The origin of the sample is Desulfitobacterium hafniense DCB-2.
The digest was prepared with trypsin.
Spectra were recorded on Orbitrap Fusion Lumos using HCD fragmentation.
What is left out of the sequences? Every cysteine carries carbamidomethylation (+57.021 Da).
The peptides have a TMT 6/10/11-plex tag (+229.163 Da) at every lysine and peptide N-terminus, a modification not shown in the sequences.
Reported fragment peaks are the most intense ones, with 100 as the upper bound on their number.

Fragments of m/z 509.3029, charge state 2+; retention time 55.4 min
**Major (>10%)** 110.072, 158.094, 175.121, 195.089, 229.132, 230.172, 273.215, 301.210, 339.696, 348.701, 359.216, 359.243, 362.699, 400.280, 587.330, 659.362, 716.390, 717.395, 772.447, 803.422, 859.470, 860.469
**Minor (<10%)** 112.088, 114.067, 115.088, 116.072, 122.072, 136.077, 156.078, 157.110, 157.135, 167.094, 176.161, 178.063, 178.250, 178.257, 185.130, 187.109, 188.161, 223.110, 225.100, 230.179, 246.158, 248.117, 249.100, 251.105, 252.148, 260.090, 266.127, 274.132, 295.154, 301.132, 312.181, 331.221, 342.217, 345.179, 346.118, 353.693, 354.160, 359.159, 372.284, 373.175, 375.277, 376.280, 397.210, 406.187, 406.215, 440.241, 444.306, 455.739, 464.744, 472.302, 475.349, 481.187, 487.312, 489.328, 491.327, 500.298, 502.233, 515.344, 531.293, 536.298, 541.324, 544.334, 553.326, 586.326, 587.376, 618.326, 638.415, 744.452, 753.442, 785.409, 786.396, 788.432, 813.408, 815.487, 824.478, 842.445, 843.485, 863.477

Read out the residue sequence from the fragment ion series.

A precursor at m/z 509.3029 with charge 2+ means a neutral mass of 1016.591 Da.

Take water plus a proton (19.018) as the start and read the y series from the C-terminus:
y1 175.121: +156.103 = R
y2 246.158: +71.037 = A
y3 359.243: +113.085 = L/I
y5 531.293: +172.050 = perhaps D + G (order unknown)
y6 618.326: +87.033 = S
y7 717.395: +99.069 = V
Delta (MH+ - last y): 300.20 = A with the terminal +229.16

With a proton (1.007) as the starting point, the b ladder from the N-terminus reads:
b1 301.210: +300.203 = A with the terminal +229.16
b2 400.280: +99.070 = V
b3 487.312: +87.032 = S
b4 544.334: +57.022 = G
b5 659.362: +115.028 = D
b6 772.447: +113.085 = L/I
b7 843.485: +71.038 = A
Last b ion to MH+ minus water: 156.10 = R

The matched peptide is AVSGDIAR, calculated mass 1016.582 Da. Note that the steps do not separate L from I.

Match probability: 99%
Assigned peaks: 112.088 immonium R-NH3, 157.110 y1-H2O, 157.135 internal-IA-CO, 158.094 y1-NH3, 175.121 y1, 185.130 internal-IA, 187.109 internal-VS, 229.132 y2-NH3, 230.172 tag ion, 246.158 y2, 260.090 internal-SGD, 273.215 a1, 301.210 b1, 342.217 y3-NH3, 359.159 internal-VSGD, 359.243 y3, 372.284 a2, 373.175 internal-SGDI, 400.280 b2, 487.312 b3, 500.298 parent-H2O^2+, 531.293 y5, 544.334 b4, 618.326 y6, 659.362 b5, 717.395 y7, 744.452 a6, 772.447 b6, 815.487 a7, 843.485 b7